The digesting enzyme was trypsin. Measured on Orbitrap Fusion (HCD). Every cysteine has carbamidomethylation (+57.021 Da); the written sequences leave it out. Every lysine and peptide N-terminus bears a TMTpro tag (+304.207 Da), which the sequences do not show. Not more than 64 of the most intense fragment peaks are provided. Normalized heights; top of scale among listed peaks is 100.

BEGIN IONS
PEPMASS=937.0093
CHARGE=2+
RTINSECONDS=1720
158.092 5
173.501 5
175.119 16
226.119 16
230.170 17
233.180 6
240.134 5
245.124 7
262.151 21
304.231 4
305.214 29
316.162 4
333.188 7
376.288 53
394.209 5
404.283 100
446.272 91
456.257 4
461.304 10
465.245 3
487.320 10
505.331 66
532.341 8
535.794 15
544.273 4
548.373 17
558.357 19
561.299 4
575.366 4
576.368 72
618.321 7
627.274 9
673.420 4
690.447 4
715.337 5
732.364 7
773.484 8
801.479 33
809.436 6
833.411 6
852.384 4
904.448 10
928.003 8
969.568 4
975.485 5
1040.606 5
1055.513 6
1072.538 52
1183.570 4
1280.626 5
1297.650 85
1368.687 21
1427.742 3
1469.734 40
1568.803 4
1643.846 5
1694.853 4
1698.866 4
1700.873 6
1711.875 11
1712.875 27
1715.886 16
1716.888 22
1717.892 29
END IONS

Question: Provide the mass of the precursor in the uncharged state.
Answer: It comes to 1872.004 Da, via (m/z − 1.00728) × 2.

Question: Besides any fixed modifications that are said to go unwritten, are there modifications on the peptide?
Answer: No, none.

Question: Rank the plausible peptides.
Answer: VTAPQPAATNGDLASR - confident

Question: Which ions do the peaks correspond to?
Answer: 175.119 (y1+), 262.151 (y2+), 333.188 (y3+), 446.272 (y4+), 561.299 (y5+), 618.321 (y6+), 732.364 (y7+), 833.411 (y8+), 904.448 (y9+), 975.485 (y10+), 1072.538 (y11+), 1297.650 (y13+), 1368.687 (y14+), 1469.734 (y15+), 404.283 (b1+), 505.331 (b2+), 576.368 (b3+), 673.420 (b4+), 801.479 (b5+), 969.568 (b7+), 1040.606 (b8+), 1427.742 (b12+), 158.092 (y1-NH3+), 245.124 (y2-NH3+), 316.162 (y3-NH3+), 544.273 (y5-NH3+), 715.337 (y7-NH3+), 1055.513 (y11-NH3+), 1183.570 (y12-NH3+), 1280.626 (y13-NH3+), 487.320 (b2-H2O+), 558.357 (b3-H2O+), 376.288 (a1+), 548.373 (a3+), 773.484 (a5+), 928.003 (prec-H2O++), 226.119 (internal PQ), 240.134 (internal PAA), 394.209 (internal APQP), 465.245 (internal PQPAA), 305.214 (tag ion)

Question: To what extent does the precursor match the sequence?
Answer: Error in ppm: +0.8 (calculated m/z 937.0086).